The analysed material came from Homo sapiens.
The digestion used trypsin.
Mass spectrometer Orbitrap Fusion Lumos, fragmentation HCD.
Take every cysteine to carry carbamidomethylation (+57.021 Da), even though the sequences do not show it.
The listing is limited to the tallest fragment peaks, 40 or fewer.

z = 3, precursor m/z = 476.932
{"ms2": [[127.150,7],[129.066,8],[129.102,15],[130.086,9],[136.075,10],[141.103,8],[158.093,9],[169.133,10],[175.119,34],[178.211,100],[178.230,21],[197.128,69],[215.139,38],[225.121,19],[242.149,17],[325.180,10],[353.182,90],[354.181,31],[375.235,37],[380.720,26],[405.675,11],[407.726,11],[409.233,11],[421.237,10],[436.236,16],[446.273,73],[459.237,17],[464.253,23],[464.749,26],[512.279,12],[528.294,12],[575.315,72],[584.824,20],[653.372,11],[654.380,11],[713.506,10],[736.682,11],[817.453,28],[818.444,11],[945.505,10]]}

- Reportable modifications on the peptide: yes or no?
  Yes, specifically a diglycine remnant of ubiquitin on K6.

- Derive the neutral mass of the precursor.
  Result 1427.774 Da; calc: (m/z − 1.00728) × 3.

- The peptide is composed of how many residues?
  The peptide has 11 residues.

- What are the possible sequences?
  EIQLQK(+114.04)EASLR
Confidence in the match: almost certain, 99%
Not ruled out: nothing close

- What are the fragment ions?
  y1-NH3	158.093
y1	175.119
a2	215.139
b2-H2O	225.121
internal IQ	242.149
b3-H2O	353.182
y3	375.235
y6²⁺	409.233
y4	446.273
y7-H2O²⁺	464.253
y7-NH3²⁺	464.749
y5	575.315
y9-H2O²⁺	584.824
y6	817.453
y7	945.505

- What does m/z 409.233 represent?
  It is y6²⁺ at m/z 409.233: the last 6 residues (KEASLR), charge 2+.

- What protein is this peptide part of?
  Cyclin-dependent kinase 16 (CDK16, Q00536), residues 467 to 477.

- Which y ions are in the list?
  y1, y3, y4, y5, y6 and y7.

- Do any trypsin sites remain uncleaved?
  Zero missed sites.